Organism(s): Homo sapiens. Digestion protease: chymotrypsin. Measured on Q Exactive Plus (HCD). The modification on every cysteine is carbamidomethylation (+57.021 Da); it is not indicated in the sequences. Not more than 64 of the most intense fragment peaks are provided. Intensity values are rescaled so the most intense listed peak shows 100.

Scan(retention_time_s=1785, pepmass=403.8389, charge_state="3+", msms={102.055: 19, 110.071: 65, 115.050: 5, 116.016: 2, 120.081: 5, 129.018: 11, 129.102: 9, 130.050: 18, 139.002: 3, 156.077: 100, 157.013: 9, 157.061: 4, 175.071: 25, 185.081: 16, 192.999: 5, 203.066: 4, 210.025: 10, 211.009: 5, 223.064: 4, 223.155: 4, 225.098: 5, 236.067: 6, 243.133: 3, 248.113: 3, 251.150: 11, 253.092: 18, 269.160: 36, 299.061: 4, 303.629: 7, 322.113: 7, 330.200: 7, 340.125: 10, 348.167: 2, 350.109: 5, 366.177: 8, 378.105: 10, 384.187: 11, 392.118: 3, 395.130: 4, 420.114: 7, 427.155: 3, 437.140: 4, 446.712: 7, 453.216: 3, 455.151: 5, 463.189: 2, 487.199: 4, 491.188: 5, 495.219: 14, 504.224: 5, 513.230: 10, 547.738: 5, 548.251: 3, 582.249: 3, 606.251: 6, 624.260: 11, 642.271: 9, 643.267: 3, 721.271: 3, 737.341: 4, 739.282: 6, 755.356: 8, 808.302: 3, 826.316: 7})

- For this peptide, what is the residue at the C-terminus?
  Residue: histidine (H).

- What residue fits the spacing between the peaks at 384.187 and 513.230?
  The peaks are 129.043 apart, matching glutamate (E) with residue mass 129.043.

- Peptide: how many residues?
  Peptide length = 10 residues.

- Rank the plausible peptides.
  1. DSDHLEEDIH	high

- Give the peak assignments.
  156.077 (y1 +H), 269.160 (y2 +I), 384.187 (y3 +D), 513.230 (y4 +E), 642.271 (y5 +E), 755.356 (y6 +L), 446.712 (y7^2+ +H), 504.224 (y8^2+ +D), 547.738 (y9^2+ +S), 203.066 (b2 +DS), 455.151 (b4 +DH), 826.316 (b7 +LEE), 251.150 (y2-H2O), 366.177 (y3-H2O), 495.219 (y4-H2O), 248.113 (y4-H2O^2+), 624.260 (y5-H2O), 737.341 (y6-H2O), 437.140 (b4-H2O), 808.302 (b7-H2O), 175.071 (a2), 427.155 (a4), 225.098 (int. DH-CO), 243.133 (int. LE), 253.092 (int. DH), 322.113 (int. SDH-H2O), 340.125 (int. SDH), 102.055 (imm E), 110.071 (imm H)

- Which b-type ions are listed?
  b2, b4 and b7.